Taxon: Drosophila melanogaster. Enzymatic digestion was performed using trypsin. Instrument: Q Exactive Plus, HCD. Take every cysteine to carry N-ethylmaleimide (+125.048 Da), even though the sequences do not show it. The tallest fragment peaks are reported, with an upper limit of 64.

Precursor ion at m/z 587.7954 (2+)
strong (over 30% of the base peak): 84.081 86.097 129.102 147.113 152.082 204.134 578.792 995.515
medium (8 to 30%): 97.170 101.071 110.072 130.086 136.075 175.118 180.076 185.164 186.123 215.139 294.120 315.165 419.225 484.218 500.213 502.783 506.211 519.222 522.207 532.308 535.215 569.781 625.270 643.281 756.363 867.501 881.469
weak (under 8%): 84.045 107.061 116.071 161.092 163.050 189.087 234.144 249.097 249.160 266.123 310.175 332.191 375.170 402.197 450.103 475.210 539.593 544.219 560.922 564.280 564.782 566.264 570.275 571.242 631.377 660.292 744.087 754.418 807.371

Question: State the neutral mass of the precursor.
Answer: 1173.576 Da, obtained as 2 × (m/z − 1.00728).

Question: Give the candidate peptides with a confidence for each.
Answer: (ac)-HNSYVLSQGK, good, 90%

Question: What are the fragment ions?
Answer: a1 152.082; precursor-H2O^2 578.792; immonium K-NH3 84.081; y1-H2O 129.102; y2 204.134; immonium L/I 86.097; y1 147.113; y9 995.515; b2 294.120; y4 419.225; immonium H 110.072; y8 881.469; y5 532.308; y1-NH3 130.086; b5 643.281; b6 756.363; y3-NH3 315.165; immonium Q 101.071; y2-H2O 186.123; immonium Y 136.075; b5-H2O 625.270; b1 180.076; immonium Q-NH3 84.045; a2 266.123; b4 544.219; y3 332.191; y4-NH3 402.197; y6 631.377